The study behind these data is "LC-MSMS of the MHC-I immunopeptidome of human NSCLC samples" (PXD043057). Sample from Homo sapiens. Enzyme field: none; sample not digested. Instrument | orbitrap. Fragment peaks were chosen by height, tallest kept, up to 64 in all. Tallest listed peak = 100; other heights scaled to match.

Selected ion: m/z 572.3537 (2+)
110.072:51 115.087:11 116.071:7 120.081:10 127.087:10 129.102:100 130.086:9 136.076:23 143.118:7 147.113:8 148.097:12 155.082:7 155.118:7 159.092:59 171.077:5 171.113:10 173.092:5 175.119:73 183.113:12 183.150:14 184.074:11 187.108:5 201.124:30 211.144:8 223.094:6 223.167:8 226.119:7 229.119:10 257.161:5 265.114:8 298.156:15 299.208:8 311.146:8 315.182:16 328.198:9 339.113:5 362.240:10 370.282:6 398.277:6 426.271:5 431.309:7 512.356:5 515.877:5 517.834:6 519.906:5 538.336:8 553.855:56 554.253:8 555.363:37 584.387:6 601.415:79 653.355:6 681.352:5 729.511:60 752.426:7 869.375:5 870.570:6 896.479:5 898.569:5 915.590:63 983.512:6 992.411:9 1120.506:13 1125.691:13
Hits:
1. EVWKGIKKR [99%]
Elemental formula: C53H90N16O12; Mass error: +0.4 ppm; Share of listed intensity explained: 39%; Cleavages seen: 5 of 8; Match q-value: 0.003; Protein match: 18S rRNA aminocarboxypropyltransferase (TSR3, Q9UJK0); Protein's organism: Homo sapiens; Order not fixed by the main ion series: E1-V2, G5-I6
Ion assignments: 159.092 = imm W, 175.119 = y1, 201.124 = a2, 229.119 = b2, 299.208 = internal KGI, 370.282 = internal IKK, 431.309 = y3, 584.387 = y5-NH3, 601.415 = y5, 729.511 = y6, 898.569 = y7-NH3, 915.590 = y7